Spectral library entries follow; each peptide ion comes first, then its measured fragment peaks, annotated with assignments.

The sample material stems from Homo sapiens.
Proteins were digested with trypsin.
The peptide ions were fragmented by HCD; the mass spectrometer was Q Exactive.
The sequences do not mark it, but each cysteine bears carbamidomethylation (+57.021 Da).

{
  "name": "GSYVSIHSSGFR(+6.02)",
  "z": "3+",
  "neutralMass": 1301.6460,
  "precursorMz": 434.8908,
  "productMz": [104.053, 110.072, 113.061, 113.071, 117.066, 120.081, 127.051, 129.103, 130.066, 132.081, 136.076, 143.118, 145.061, 161.075, 164.113, 171.113, 173.129, 175.120, 181.140, 185.165, 187.087, 189.070, 210.951, 217.137, 223.108, 230.130, 235.144, 242.151, 245.132, 246.092, 251.150, 258.124, 262.669, 263.140, 290.114, 313.193, 315.193, 338.184, 339.676, 342.716, 348.680, 399.227, 405.223, 427.275, 448.739, 472.261, 489.267, 498.273, 512.297, 524.332, 528.325, 553.322, 559.294, 564.339, 609.385, 611.363, 625.378, 629.375, 678.359, 681.393, 682.401, 696.351, 809.436, 896.462],
  "int": [693, 3728, 388, 2362, 1469, 1680, 381, 443, 647, 716, 10000, 833, 934, 907, 604, 754, 1272, 573, 1522, 480, 1373, 571, 616, 2188, 1268, 858, 1910, 562, 519, 571, 439, 1011, 668, 616, 686, 1085, 453, 663, 1267, 1203, 4062, 678, 385, 615, 2092, 862, 459, 1980, 1646, 1332, 636, 582, 4080, 482, 492, 3225, 2776, 710, 403, 398, 3252, 2788, 457, 1472],
  "ann": ["", "Imm-H", "", "", "a2", "Imm-F", "b2-H2O", "", "", "", "Imm-Y", "", "b2", "", "y1-NH3", "", "", "", "y1", "", "", "", "", "", "", "", "int YV-CO", "", "", "", "int IH", "", "", "int YV", "b3-H2O", "", "", "int SIH", "y6-H2O(2+)", "", "y6(2+)", "", "y7(2+)", "", "y8(2+)", "y4", "y9-H2O(2+)", "y9(2+)", "", "", "", "", "y5", "", "", "", "", "", "", "", "", "y6", "y7", "y8"]
}
Posterior probability: 99%

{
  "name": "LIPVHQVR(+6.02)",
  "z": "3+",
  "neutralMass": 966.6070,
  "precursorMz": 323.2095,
  "productMz": [107.967, 110.072, 120.081, 129.102, 130.086, 143.118, 147.113, 154.825, 164.114, 166.062, 169.120, 169.134, 181.139, 197.128, 199.181, 204.134, 209.140, 211.875, 227.177, 237.135, 255.647, 265.129, 266.126, 273.166, 280.207, 291.157, 305.128, 327.693, 334.185, 351.245, 365.193, 371.227, 408.268, 418.267, 508.258, 528.299, 544.322, 545.326, 579.326, 644.395, 654.378, 670.448, 876.510],
  "int": [377, 2783, 1433, 1053, 698, 327, 553, 274, 381, 345, 444, 7246, 1484, 1180, 7866, 448, 335, 287, 815, 827, 750, 396, 791, 7363, 853, 811, 498, 1077, 374, 324, 532, 4021, 2856, 397, 463, 776, 459, 10000, 377, 2881, 562, 342, 320],
  "ann": ["", "Imm-H", "", "", "", "", "", "", "y1-NH3", "", "", "int PV-CO", "y1", "int PV", "a2", "", "int VH-CO", "", "b2", "int VH", "", "", "int HQ", "y4(2+)", "y2", "", "", "", "int PVH", "", "int VHQ", "y6(2+)", "y3", "", "", "y4-NH3", "", "y4", "", "y5", "", "", ""]
}
Posterior probability: 99%

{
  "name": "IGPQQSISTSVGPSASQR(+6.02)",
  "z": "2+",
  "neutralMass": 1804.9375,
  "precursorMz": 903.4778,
  "productMz": [114.656, 125.154, 144.587, 171.113, 181.139, 198.077, 203.026, 226.119, 283.141, 354.179, 411.200, 651.355, 708.376, 816.177, 818.420, 846.929, 894.474, 995.516, 1082.557, 1195.636, 1282.679, 1283.651, 1410.706, 1411.731, 1461.060, 1706.860],
  "int": [1223, 1112, 1205, 1182, 1357, 1290, 1118, 3149, 1938, 2332, 2247, 2544, 8174, 1492, 3772, 1713, 2284, 2834, 10000, 2759, 6440, 2856, 3416, 1899, 1421, 1562],
  "ann": ["", "", "", "b2", "y1", "", "", "int PQ", "int GPQ", "int PQQ", "int GPQQ", "y6", "y7", "", "y16(2+)", "y17(2+)", "y9", "y10", "y11", "y12", "y13", "", "b15", "", "", ""]
}
Posterior probability: 99%

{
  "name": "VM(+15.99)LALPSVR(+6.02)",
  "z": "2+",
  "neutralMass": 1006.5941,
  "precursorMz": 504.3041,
  "productMz": [110.071, 113.060, 120.081, 129.102, 133.061, 134.994, 136.076, 166.086, 167.019, 169.133, 181.140, 183.114, 185.093, 194.218, 197.129, 198.991, 226.118, 230.085, 233.132, 235.144, 247.112, 261.125, 263.140, 263.167, 266.759, 289.194, 296.196, 300.091, 332.165, 344.919, 360.196, 376.222, 418.996, 422.771, 431.232, 447.267, 455.267, 464.294, 577.379, 583.366, 602.948, 648.415, 649.410, 694.429, 695.422, 761.361, 761.497, 976.243],
  "int": [819, 600, 2258, 2800, 862, 817, 3235, 8760, 651, 954, 1213, 1121, 781, 558, 574, 1160, 997, 1868, 980, 1705, 3813, 1035, 10000, 1346, 659, 706, 629, 644, 687, 548, 1639, 862, 1742, 1099, 714, 1633, 1494, 5254, 3115, 640, 825, 4924, 1317, 807, 888, 798, 9526, 734],
  "ann": ["", "", "", "", "", "", "", "", "", "", "y1", "b2-CH4SO", "", "", "", "", "", "", "", "", "b2", "", "", "", "", "y5(2+)", "b3-CH4SO", "", "int M(+15.99)LA", "", "b3", "", "", "", "b4", "y4-NH3", "", "y4", "y5", "", "", "y6", "", "", "", "", "y7", ""]
}
Posterior probability: 99%